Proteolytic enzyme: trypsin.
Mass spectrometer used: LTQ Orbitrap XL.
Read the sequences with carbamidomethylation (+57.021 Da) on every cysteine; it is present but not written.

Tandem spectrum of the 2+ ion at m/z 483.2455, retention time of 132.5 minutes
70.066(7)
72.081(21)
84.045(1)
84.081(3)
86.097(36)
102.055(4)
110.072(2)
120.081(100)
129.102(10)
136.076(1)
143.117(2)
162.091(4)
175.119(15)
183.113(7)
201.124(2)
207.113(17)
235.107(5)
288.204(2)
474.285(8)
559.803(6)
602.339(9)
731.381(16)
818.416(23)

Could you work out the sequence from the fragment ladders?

For precursor m/z 483.2455 and charge 2+: neutral mass 964.476 Da.

y series, read from the C-terminus, beginning at water plus a proton (19.018):
y1 175.119: +156.101 = R
y2 288.204: +113.085 = L/I
y3 474.285: +186.081 = W
y4 602.339: +128.054 = Q
y5 731.381: +129.042 = E
y6 818.416: +87.035 = S
How far from the last y ion to MH+? 147.07 = F

The matched peptide is FSEQWLR, calculated mass 964.477 Da. Caveat: nothing in these steps tells L from I.

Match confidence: confident, 99%
Peak labels: 84.045 -> imm. E-H2O | 86.097 -> imm. L/I | 102.055 -> imm. E | 120.081 -> imm. F | 175.119 -> y1 | 207.113 -> a2 | 235.107 -> b2 | 288.204 -> y2 | 474.285 -> y3 | 602.339 -> y4 | 731.381 -> y5 | 818.416 -> y6